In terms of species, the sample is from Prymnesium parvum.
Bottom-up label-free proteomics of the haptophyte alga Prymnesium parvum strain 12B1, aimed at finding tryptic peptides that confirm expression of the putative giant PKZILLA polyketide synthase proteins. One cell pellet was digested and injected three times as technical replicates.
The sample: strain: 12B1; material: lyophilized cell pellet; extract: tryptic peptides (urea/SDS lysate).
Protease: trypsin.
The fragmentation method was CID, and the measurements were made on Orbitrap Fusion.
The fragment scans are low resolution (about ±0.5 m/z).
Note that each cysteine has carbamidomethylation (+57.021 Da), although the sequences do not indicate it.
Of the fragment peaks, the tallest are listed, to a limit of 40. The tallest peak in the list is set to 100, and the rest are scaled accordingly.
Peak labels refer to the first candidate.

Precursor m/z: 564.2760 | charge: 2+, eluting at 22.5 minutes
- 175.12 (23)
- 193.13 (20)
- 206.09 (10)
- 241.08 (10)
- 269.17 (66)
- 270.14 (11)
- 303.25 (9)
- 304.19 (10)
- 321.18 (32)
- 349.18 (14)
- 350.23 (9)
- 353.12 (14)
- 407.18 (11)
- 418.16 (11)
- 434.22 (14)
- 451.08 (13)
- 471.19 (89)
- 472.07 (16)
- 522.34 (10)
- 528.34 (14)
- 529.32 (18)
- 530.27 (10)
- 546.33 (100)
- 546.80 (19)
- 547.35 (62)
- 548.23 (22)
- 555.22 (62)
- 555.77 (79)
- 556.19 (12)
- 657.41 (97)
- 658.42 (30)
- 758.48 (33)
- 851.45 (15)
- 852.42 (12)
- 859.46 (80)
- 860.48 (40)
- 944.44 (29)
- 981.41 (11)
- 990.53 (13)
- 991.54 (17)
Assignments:
657.41  y6
859.46  y8 +SD
990.53  y9 +M
269.17  b2 +HM
471.19  b4 +SD
981.41  b9
241.08  a2
555.22  parent-H2O^2
472.07  b4 M+1
658.42  y6 M+1
860.48  y8 M+1
Rank 1: HMSDPSVQVK, strong
Elemental formula: C47H78N14O16S; Precursor mass error: -5.9 ppm; Share of listed intensity explained: 44%; Bonds covered: 4 of 9; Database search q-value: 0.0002; Protein: Importin N-terminal domain-containing protein (AB1Y20_006928, A0AB34IZT8); Taxon: Prymnesium parvum; Observed mass: 1126.537 Da